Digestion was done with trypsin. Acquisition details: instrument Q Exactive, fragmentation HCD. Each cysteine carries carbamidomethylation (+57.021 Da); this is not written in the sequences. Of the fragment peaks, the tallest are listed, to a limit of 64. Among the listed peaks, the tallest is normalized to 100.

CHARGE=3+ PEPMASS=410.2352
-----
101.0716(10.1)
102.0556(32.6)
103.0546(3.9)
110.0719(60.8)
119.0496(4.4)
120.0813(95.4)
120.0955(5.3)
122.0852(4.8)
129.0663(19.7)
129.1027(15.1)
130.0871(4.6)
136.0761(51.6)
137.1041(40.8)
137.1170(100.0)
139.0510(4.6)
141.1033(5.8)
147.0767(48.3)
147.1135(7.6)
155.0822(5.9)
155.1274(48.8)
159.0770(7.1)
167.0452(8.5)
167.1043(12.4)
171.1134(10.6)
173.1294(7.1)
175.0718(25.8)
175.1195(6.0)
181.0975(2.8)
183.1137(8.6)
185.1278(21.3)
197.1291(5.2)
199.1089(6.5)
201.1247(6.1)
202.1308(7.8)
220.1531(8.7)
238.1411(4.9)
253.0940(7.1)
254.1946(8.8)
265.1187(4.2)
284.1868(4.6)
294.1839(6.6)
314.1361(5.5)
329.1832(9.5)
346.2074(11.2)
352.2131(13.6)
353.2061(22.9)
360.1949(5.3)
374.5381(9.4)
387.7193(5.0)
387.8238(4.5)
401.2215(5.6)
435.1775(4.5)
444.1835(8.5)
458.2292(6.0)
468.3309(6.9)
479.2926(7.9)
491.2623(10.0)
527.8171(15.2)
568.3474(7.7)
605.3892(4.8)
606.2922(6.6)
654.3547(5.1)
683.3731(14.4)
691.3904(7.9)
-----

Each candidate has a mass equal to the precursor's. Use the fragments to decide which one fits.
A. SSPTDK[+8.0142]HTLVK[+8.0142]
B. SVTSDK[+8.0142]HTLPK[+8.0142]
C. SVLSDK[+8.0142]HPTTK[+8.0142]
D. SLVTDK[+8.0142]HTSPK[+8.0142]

A, namely SSPTDK[+8.0142]HTLVK[+8.0142]. b and y ions matched to peaks: 7 for A, 1 for B, 1 for C and 2 for D.

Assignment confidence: firm
Fragment ions: imm. H 110.0719, y(1)-H2O 137.1170, a(2) 147.0767, y(1) 155.1274, b(2) 175.0718, y(2) 254.1946, int(PTD) 314.1361, y(9)+++ 352.2131, y(4) 468.3309, y(8)++ 479.2926, y(9)++ 527.8171, y(5) 605.3892, b(6)-H2O 606.2922